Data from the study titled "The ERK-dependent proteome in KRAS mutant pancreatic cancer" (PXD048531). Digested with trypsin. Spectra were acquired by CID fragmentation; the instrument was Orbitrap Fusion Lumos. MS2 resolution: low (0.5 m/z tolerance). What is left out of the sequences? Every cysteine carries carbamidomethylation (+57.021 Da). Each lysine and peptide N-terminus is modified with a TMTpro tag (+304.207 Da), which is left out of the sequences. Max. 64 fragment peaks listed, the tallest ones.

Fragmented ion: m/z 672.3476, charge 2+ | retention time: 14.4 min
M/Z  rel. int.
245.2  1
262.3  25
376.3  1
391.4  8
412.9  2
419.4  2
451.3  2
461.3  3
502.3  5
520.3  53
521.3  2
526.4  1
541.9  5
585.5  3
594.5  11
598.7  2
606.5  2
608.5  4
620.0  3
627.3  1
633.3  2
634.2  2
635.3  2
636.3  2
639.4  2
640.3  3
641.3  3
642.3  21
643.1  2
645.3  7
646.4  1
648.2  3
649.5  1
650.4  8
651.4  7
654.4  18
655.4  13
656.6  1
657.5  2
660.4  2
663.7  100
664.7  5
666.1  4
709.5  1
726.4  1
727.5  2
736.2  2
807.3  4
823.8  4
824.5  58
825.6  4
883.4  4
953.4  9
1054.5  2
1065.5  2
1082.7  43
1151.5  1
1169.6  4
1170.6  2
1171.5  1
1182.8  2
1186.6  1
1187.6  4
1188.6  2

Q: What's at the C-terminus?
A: It is arginine (R).

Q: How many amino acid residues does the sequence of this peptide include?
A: 8 residues long.

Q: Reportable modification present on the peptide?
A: None.

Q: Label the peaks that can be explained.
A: 262.3 [y2]; 391.4 [y3]; 461.3 [b1]; 502.3 [y4-H2O]; 520.3 [y4]; 521.3 [y4 13C]; 608.5 [b2]; 663.7 [precursor-H2O++]; 824.5 [b4]; 825.6 [b4 13C]; 883.4 [y7]; 953.4 [b5]; 1082.7 [b6]; 1169.6 [b7]; 1170.6 [b7 13C]

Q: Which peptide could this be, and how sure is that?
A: RFTDEESR
Conf.: very high

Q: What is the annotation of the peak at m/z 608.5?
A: m/z 608.5 corresponds to b2, i.e. the first 2 residues (RF), charge 1+.

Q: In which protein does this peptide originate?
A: Bcl-2-associated transcription factor 1 (BCLAF1, Q9NYF8), residues 339 to 346.

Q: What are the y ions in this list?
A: y2, y3, y4 and y7.